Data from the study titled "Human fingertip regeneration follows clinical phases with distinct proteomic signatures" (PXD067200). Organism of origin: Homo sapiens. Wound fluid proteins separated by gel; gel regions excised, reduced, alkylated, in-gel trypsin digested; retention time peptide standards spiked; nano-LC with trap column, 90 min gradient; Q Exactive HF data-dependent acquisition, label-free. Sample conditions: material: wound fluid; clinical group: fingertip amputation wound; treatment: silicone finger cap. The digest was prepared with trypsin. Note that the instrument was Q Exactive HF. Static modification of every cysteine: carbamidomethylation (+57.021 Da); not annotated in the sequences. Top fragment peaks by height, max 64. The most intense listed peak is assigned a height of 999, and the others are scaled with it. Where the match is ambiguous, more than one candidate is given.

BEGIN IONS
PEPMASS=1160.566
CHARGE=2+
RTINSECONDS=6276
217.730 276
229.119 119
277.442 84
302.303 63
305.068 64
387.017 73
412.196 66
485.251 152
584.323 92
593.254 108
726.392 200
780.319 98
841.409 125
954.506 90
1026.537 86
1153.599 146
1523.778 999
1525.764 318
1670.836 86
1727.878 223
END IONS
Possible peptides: {"DISNYGFPSSVQAIDAAVFYR": 0.99}
Elemental formula: C106H154N26O33 | Calculated mass: 2319.1172 Da | Bonds covered: 10 of 20 | Protein's organism: Homo sapiens | Observed mass: 2319.117 Da
Assigned peaks:
229.119,b2
485.251,y3
584.323,y4
593.254,b5
726.392,y6
780.319,b7-NH3
841.409,y7
954.506,y8
1153.599,y10
1523.778,y14
1670.836,y15
1727.878,y16